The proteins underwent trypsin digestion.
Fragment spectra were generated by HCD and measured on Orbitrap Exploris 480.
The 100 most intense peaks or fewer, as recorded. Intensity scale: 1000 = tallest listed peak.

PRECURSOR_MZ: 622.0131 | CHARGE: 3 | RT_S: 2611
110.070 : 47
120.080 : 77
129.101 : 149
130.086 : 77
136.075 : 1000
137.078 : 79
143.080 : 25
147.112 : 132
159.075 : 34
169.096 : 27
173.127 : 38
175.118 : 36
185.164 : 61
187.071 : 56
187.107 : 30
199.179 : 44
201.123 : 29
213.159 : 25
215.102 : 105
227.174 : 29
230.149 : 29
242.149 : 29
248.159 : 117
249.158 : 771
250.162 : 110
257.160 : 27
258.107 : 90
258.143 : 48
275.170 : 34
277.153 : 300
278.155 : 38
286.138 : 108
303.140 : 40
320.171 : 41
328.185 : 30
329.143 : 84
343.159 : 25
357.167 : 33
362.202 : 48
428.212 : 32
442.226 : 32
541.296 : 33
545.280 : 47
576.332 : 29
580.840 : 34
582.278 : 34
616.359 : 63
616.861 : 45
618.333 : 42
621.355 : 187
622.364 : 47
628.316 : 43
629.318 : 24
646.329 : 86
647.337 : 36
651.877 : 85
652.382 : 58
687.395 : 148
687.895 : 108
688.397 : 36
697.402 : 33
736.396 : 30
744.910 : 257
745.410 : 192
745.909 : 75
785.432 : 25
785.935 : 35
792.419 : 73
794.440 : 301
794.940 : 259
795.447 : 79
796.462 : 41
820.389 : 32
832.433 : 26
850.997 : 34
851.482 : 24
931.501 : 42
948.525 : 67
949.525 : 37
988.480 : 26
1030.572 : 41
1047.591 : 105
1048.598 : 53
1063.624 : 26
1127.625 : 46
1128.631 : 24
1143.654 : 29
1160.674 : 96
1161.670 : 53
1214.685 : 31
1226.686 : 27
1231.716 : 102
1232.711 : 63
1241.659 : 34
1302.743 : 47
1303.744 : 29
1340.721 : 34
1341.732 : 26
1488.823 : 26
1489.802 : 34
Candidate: YLVDAAALVRPLGYNTK
Match probability: 0.99
Molecular formula: C86H138N22O24; Monoisotopic mass: 1863.0254 Da; Precursor error: -4.3 ppm; Intensity explained: 79%; Backbone bonds with an ion: 14 of 16; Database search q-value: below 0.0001; Precursor neutral mass: 1863.017 Da
Interpreted peaks: 147.11 y(1) | 248.16 y(2) | 362.20 y(3) | 582.28 y(5) | 792.42 y(7) | 948.53 y(8) | 1047.59 y(9) | 1160.67 y(10) | 580.84 y(10)++ | 1231.72 y(11) | 616.36 y(11)++ | 1302.74 y(12) | 651.88 y(12)++ | 687.40 y(13)++ | 1488.82 y(14) | 744.91 y(14)++ | 794.44 y(15)++ | 851.00 y(16)++ | 277.15 b(2) | 129.10 y(1)-H2O | 130.09 y(1)-NH3 | 230.15 y(2)-H2O | 931.50 y(8)-NH3 | 1030.57 y(9)-NH3 | 1143.65 y(10)-NH3 | 1214.69 y(11)-NH3 | 736.40 y(14)-NH3++ | 785.43 y(15)-H2O++ | 785.94 y(15)-NH3++ | 576.33 b(11)-H2O++ | 249.16 a(2) | 143.08 internal AA | 159.08 internal DA-CO | 185.16 internal LV-CO | 187.07 internal DA | 187.11 internal VD-CO | 213.16 internal LV | 215.10 internal VD | 258.11 internal DAA | 286.14 internal VDA | 328.19 internal LVD | 329.14 internal DAAA | 136.08 imm Y | 137.08 imm Y isotope | 250.16 a(2) isotope | 278.16 b(2) isotope | 616.86 y(11)++ isotope | 652.38 y(12)++ isotope | 687.90 y(13)++ isotope | 688.40 y(13)++ 2nd isotope | 745.41 y(14)++ isotope | 745.91 y(14)++ 2nd isotope | 794.94 y(15)++ isotope | 795.45 y(15)++ 2nd isotope | 949.53 y(8) isotope | 1048.60 y(9) isotope | 1161.67 y(10) isotope | 1232.71 y(11) isotope | 1303.74 y(12) isotope